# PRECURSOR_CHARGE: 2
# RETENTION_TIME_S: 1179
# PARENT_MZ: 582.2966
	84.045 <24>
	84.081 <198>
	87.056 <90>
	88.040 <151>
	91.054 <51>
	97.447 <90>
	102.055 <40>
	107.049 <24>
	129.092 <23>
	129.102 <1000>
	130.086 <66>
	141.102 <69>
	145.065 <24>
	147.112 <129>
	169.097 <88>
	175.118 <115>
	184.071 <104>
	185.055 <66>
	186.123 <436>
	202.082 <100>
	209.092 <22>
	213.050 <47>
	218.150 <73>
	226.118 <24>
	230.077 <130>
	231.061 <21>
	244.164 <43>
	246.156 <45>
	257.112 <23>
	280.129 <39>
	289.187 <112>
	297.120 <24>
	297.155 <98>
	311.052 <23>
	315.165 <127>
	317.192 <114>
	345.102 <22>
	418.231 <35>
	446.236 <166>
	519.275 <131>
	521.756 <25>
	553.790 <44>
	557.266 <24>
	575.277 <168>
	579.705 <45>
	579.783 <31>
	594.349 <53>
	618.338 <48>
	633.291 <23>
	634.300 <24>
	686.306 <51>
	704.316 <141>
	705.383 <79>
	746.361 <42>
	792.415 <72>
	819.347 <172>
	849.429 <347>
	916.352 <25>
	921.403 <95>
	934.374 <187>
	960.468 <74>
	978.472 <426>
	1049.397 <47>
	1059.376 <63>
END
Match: GKEGSSVTEAAK
Confidence: 99%
Mods: none
Formula: C47H82N14O20
Calculated monoisotopic mass: 1162.5830 Da
Precursor error: -3.7 ppm
Backbone bonds with an ion: 11 of 11
Species: Mus musculus
Order not fixed by the main ion series: none
Assigned peaks:
147.112 y1
218.150 y2
289.187 y3
418.231 y4
519.275 y5
618.338 y6
705.383 y7
792.415 y8
849.429 y9
978.472 y10
553.790 y11++
186.123 b2
315.165 b3
746.361 b8
129.102 y1-H2O
130.086 y1-NH3
960.468 y10-H2O
169.097 b2-NH3
297.155 b3-H2O
84.045 imm(E-H2O)
84.081 imm(K-NH3)
102.055 imm(E)

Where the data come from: The material is from Mus musculus. Sample conditions: material: whole brain lysate immunoprecipitate; treatment: anti-Gαo IP, GTPγS; dose: 100 µM nucleotide; extract: gel plug in-gel tryptic digest. The protease here was trypsin. Spectra from Q Exactive Plus, fragmentation method HCD.